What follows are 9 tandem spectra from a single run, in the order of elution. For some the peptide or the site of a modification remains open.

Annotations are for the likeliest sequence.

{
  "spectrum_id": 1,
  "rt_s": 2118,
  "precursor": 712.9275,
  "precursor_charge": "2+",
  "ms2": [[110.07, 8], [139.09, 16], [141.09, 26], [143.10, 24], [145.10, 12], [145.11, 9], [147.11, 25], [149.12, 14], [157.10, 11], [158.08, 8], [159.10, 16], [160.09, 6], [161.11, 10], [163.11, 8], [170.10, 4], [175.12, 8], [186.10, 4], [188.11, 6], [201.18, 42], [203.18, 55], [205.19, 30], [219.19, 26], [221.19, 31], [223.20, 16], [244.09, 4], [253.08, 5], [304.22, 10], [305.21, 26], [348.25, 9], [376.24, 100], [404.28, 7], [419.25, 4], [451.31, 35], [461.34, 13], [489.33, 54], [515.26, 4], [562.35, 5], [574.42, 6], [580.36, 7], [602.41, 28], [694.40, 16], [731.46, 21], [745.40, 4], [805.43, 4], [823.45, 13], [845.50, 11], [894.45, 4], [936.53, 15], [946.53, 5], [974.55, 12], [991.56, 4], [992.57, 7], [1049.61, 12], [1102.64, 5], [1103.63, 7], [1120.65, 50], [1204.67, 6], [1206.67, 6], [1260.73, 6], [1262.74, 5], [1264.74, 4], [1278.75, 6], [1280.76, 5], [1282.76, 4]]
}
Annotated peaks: {"y1": 451.31, "y2": 580.36, "y3": 694.40, "y4": 823.45, "y5": 936.53, "y6": 1049.61, "b1": 376.24, "b2": 489.33, "b3": 602.41, "b4": 731.46, "b5": 845.50, "b6": 974.55, "y2-H2O": 562.35, "y4-H2O": 805.43, "a1": 348.25, "a2": 461.34, "a3": 574.42}
Interpretation: [iTRAQ8plex]-ALLENEK[iTRAQ8plex] (secure, 99%)
PTMs: an iTRAQ 8-plex tag on the N-terminus and an iTRAQ 8-plex tag on K7

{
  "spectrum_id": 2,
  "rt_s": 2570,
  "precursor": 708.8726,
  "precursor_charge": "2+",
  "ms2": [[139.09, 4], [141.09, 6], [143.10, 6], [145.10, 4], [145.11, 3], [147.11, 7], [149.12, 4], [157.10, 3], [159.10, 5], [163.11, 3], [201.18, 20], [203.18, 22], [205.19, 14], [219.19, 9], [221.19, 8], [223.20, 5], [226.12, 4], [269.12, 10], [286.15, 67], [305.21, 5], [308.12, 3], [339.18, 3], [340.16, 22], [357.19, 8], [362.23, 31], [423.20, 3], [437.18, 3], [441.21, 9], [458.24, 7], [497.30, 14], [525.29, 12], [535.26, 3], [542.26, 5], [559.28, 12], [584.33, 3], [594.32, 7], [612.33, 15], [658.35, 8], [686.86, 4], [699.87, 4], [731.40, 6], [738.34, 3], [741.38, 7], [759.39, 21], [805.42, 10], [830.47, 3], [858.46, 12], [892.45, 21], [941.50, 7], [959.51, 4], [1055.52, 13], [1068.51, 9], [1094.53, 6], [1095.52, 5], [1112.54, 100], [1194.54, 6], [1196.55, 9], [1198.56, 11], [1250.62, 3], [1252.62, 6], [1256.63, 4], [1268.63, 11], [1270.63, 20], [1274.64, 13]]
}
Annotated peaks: {"y2": 286.15, "y3": 357.19, "y4": 458.24, "y5": 559.28, "y6": 658.35, "y7": 805.42, "y8": 892.45, "y9": 1055.52, "b2": 525.29, "b3": 612.33, "b4": 759.39, "b5": 858.46, "b6": 959.51, "y2-NH3": 269.12, "y3-H2O": 339.18, "y3-NH3": 340.16, "y4-NH3": 441.21, "y5-NH3": 542.26, "b3-H2O": 594.32, "b4-H2O": 741.38, "b6-H2O": 941.50, "a2": 497.30, "a3": 584.33, "a4": 731.40, "a5": 830.47, "p-H2O++": 699.87}
Interpretation: [iTRAQ8plex]-GYSFVTTAE[Dehydrated]R (probable, 85%)
PTMs: an iTRAQ 8-plex tag on the N-terminus and dehydration on E9

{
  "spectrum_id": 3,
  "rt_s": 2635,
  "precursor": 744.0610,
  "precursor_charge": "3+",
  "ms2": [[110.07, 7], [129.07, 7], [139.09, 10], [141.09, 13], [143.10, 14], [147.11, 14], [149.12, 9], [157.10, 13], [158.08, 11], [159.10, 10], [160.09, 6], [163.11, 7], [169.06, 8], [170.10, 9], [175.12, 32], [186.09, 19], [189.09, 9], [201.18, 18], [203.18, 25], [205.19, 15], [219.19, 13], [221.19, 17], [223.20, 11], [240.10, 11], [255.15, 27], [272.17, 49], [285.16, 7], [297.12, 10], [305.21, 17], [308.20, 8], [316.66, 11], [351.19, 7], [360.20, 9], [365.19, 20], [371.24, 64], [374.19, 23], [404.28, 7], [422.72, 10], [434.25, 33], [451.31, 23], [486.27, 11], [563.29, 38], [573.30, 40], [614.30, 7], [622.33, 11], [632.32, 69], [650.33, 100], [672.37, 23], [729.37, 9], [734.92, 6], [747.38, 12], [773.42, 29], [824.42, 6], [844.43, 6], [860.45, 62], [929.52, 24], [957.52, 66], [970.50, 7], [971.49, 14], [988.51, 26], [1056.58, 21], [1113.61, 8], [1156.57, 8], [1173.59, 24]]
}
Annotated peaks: {"y1": 175.12, "y2": 272.17, "y3": 371.24, "y4": 486.27, "y5": 573.30, "y6": 672.37, "y7": 773.42, "y8": 860.45, "y9": 988.51, "y11": 1173.59, "b1": 434.25, "b2": 563.29, "b3": 650.33, "b4": 747.38, "b5": 844.43, "b6": 957.52, "b7": 1056.58, "b8": 1113.61, "y2-NH3": 255.15, "y9-H2O": 970.50, "y9-NH3": 971.49, "y11-NH3": 1156.57, "b3-H2O": 632.32, "b4-H2O": 729.37, "a3": 622.33, "a6": 929.52, "int(VG)": 157.10, "int(GQ)": 186.09, "int(VGQ)": 285.16, "int(PPL)": 308.20}
Interpretation: [iTRAQ8plex]-EESPPLVGQQSTVSDVPR as its M+1 isotope (secure, 99%)
PTMs: an iTRAQ 8-plex tag on the N-terminus

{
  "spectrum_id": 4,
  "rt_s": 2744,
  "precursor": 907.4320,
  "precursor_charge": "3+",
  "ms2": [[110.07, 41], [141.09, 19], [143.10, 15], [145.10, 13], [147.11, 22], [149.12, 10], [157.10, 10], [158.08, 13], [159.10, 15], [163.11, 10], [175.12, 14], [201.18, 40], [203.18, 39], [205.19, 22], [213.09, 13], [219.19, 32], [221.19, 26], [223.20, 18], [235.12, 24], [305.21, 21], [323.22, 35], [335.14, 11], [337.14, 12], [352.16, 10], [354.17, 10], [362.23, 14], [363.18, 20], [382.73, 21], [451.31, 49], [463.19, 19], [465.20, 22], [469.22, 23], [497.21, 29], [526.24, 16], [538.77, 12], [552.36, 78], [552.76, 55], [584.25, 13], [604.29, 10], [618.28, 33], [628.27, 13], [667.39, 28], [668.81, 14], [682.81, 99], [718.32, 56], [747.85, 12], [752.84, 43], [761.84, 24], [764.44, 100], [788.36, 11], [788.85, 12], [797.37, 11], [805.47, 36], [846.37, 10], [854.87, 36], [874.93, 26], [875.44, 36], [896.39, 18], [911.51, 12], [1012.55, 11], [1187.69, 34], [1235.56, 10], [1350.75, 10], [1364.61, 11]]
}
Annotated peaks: {"y1": 451.31, "y2": 552.36, "y3": 667.39, "y4": 764.44, "y4++": 382.73, "y5": 911.51, "y6": 1012.55, "b7++": 552.76, "b8": 1235.56, "b8++": 618.28, "b9": 1364.61, "b9++": 682.81, "b10++": 718.32, "b11++": 761.84, "b12++": 797.37, "b13++": 854.87, "b11-H2O++": 752.84, "b12-H2O++": 788.36, "b14-H2O++": 896.39, "int(PD)": 213.09, "H immonium": 110.07, "b12-H2O++ 13C": 788.85}
Interpretation: [iTRAQ8plex]-Q[Ammonia-loss]FTHSSEMEASADTFPDTK[iTRAQ8plex] (favoured, 65%)

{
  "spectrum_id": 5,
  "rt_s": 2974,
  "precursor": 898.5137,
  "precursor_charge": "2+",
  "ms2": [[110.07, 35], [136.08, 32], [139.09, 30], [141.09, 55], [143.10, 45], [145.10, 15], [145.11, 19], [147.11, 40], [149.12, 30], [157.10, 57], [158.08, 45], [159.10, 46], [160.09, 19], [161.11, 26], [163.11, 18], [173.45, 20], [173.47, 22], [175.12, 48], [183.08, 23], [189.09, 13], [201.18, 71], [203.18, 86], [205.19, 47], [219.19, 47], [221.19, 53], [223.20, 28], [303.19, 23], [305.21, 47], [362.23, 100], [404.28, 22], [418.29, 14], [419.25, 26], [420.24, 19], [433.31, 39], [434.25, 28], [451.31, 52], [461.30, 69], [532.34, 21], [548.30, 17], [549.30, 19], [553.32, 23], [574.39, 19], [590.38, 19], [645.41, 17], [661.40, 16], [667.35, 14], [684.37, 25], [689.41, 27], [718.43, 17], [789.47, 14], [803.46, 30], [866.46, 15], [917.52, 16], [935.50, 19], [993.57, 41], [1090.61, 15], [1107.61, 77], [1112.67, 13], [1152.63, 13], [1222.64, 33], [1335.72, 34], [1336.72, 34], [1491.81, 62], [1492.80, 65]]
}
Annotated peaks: {"y1": 175.12, "y4": 553.32, "y5": 684.37, "y8": 993.57, "y9": 1107.61, "y10": 1222.64, "y11": 1335.72, "b1": 362.23, "b2": 461.30, "b3": 574.39, "b4": 689.41, "b5": 803.46, "b8": 1112.67, "y5-NH3": 667.35, "b11-NH3": 1491.81, "a2": 433.31, "H immonium": 110.07, "y11 13C": 1336.72, "b11-NH3 13C": 1492.80}
Interpretation: [iTRAQ8plex]-GVIDNPLVMHQLR (secure, 99%)
PTMs: an iTRAQ 8-plex tag on the N-terminus

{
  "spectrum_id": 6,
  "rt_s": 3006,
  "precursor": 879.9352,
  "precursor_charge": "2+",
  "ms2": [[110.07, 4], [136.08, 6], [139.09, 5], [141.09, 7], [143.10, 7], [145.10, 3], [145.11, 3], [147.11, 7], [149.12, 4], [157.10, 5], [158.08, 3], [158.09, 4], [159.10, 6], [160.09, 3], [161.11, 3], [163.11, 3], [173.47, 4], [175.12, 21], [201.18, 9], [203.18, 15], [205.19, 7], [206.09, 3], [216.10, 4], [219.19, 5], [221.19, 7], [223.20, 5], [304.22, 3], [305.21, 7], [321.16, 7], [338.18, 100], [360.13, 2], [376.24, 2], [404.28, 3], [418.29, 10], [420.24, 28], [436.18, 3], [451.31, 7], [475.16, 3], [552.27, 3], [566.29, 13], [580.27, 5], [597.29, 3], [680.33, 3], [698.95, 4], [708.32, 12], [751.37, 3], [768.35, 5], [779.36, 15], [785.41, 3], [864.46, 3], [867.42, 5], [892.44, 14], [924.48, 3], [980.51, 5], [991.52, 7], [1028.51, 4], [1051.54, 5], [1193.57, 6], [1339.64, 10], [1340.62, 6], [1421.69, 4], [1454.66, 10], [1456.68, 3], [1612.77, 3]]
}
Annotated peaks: {"y1": 175.12, "y2": 338.18, "y4": 566.29, "y6": 768.35, "y7": 867.42, "y8": 980.51, "y9": 1051.54, "y11": 1339.64, "b1": 420.24, "b2": 580.27, "b3": 708.32, "b4": 779.36, "b5": 892.44, "b6": 991.52, "b8": 1193.57, "b10": 1421.69, "y1-NH3": 158.09, "y2-NH3": 321.16, "y3-NH3": 436.18, "a2": 552.27, "a3": 680.33, "a4": 751.37, "a5": 864.46, "int(C[Carbamidomethyl]QA)": 360.13, "Y immonium": 136.08}
Interpretation: [iTRAQ8plex]-N[Deamidated]C[Carbamidomethyl]QALVSDIDYR (secure, 99%)
PTMs: an iTRAQ 8-plex tag on the N-terminus, deamidation on N1 and carbamidomethylation on C2

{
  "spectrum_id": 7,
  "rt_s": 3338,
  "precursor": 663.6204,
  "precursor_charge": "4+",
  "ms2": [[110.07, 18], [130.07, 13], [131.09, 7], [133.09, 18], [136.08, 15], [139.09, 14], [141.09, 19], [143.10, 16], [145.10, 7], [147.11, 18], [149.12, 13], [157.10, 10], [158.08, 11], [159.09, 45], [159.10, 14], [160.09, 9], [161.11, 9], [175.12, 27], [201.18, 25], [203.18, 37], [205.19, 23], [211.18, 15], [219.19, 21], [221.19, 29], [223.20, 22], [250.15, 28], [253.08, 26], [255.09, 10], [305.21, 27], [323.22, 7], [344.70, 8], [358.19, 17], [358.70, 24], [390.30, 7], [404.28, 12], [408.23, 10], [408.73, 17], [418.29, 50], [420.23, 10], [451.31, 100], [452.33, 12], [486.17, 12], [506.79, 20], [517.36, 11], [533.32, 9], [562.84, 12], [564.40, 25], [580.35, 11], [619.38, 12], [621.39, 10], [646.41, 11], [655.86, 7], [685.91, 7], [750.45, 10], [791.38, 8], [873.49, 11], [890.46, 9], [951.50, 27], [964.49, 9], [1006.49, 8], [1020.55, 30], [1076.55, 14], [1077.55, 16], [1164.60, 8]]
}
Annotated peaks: {"y1": 451.31, "y2": 564.40, "b1": 418.29, "b2": 517.36, "b3": 646.41, "b5++": 621.39, "b6++": 685.91, "b11++": 951.50, "a1": 390.30, "Y immonium": 136.08, "W immonium": 159.09}
Interpretation: [iTRAQ8plex]-LVEYK[iTRAQ8plex]EEGTEDWIK[iTRAQ8plex] (secure, 99%)
PTMs: an iTRAQ 8-plex tag on the N-terminus, an iTRAQ 8-plex tag on K5 and an iTRAQ 8-plex tag on K14

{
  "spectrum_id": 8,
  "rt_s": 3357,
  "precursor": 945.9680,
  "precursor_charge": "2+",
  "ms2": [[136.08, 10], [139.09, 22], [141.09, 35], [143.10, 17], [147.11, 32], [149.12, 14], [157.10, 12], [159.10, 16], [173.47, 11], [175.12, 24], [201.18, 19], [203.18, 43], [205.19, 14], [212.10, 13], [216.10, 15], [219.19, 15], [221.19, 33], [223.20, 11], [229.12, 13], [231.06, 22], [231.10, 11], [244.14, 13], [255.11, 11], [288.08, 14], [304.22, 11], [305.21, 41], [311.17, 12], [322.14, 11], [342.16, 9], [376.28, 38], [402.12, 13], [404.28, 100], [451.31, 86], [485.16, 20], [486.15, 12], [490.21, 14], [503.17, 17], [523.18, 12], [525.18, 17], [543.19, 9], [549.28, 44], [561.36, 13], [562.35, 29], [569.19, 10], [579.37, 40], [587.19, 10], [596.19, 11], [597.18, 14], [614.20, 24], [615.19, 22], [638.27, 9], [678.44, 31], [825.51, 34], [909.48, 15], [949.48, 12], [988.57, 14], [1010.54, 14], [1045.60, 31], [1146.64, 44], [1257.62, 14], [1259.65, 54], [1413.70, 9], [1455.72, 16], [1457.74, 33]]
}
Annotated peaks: {"y1": 451.31, "y2": 579.37, "y3": 678.44, "y4": 825.51, "y5": 988.57, "y6": 1045.60, "y7": 1146.64, "b2": 231.06, "b3": 288.08, "b4": 402.12, "b5": 503.17, "y2-NH3": 562.35, "b5-H2O": 485.16, "b5-NH3": 486.15, "b6-H2O": 614.20, "b6-NH3": 615.19, "Y immonium": 136.08}
Interpretation: DDGNTEITGYFVQK[iTRAQ8plex] (secure, 99%)
PTMs: an iTRAQ 8-plex tag on K14

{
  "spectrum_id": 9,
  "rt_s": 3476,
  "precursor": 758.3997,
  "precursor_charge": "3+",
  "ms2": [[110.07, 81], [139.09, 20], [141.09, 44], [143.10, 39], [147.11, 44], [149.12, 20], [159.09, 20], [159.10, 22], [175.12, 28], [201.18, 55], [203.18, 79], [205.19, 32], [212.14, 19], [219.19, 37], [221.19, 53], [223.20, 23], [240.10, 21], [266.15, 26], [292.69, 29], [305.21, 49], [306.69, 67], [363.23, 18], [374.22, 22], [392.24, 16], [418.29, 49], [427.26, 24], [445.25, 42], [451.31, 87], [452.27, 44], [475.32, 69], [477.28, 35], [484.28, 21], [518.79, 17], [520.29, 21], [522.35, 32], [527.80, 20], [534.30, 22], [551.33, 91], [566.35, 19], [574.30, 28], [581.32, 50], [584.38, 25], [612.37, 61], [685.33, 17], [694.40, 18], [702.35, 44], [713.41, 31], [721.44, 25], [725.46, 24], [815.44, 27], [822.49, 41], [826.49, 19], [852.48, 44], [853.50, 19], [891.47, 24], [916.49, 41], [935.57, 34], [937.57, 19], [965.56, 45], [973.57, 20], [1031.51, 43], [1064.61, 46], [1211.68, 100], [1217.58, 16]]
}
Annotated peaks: {"y1": 175.12, "y4": 374.22, "y5": 445.25, "y6": 574.30, "y7": 702.35, "y8": 815.44, "y9": 916.49, "y10": 1031.51, "y11": 1217.58, "b1": 418.29, "b2": 475.32, "b3": 612.37, "b3++": 306.69, "b4": 725.46, "b4++": 363.23, "b5++": 427.26, "b6++": 484.28, "b7++": 527.80, "y7-NH3": 685.33, "b7-H2O++": 518.79, "a3": 584.38, "H immonium": 110.07, "W immonium": 159.09}
Interpretation: [iTRAQ8plex]-LGHLQNSWDTLQEAAAGR as its M+2 isotope (secure, 99%)
PTMs: an iTRAQ 8-plex tag on the N-terminus

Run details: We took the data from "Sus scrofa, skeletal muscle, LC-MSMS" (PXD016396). Source species: Sus scrofa domesticus. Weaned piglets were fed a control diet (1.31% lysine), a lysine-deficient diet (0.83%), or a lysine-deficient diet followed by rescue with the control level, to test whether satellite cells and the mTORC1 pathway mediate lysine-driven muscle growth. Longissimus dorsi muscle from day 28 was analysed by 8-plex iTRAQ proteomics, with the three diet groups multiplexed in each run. The sample: run type: fraction series; strain: Duroc x Landrace x Large White crossbred; material: longissimus dorsi skeletal muscle; multiplexed diets: control (1.31% lysine), lysine deficiency (0.83% lysine), lysine rescue, pooled reference; fraction: 8. The peptides come from proteins digested with trypsin. Instrument: Orbitrap Fusion, HCD.